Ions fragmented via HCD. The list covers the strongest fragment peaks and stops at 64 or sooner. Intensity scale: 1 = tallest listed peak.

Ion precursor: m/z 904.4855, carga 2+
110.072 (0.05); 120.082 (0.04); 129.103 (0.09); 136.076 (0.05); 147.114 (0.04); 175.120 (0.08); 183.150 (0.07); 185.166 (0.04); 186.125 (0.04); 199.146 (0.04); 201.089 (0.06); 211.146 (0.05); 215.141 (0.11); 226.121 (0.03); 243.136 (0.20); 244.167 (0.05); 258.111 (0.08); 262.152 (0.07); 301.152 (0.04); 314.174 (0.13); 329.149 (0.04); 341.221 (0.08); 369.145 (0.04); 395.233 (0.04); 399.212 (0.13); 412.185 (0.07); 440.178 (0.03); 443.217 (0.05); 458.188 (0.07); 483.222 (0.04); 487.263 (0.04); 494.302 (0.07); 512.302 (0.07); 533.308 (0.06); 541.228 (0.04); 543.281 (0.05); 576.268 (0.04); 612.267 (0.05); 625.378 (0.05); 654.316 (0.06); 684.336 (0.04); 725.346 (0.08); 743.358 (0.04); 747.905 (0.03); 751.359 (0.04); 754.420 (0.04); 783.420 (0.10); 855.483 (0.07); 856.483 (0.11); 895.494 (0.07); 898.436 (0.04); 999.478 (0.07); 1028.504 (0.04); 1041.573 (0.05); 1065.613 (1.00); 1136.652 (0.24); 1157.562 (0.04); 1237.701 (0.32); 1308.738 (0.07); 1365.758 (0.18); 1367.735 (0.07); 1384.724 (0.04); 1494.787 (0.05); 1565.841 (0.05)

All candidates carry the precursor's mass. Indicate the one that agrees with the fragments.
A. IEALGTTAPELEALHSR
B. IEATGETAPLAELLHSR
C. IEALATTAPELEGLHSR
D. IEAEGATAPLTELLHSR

IEAEGATAPLTELLHSR, option D.

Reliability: 99%
What each peak is: y1 at 175.12; y2 at 262.15; y3 at 399.21; y4 at 512.30; y5 at 625.38; y6 at 754.42; y7 at 855.48; y9 at 1065.61; y9^2 at 533.31; y10 at 1136.65; y11 at 1237.70; y12 at 1308.74; y13 at 1365.76; y14^2 at 747.91; y15 at 1565.84; y15^2 at 783.42; b2 at 243.14; b3 at 314.17; b4 at 443.22; b8 at 743.36; b7-H2O at 654.32; b8-H2O at 725.35; a2 at 215.14; int PL-CO at 183.15; int EA at 201.09; int PL at 211.15; int AEG at 258.11; int GATA at 301.15; int AEGA at 329.15; H immonium at 110.07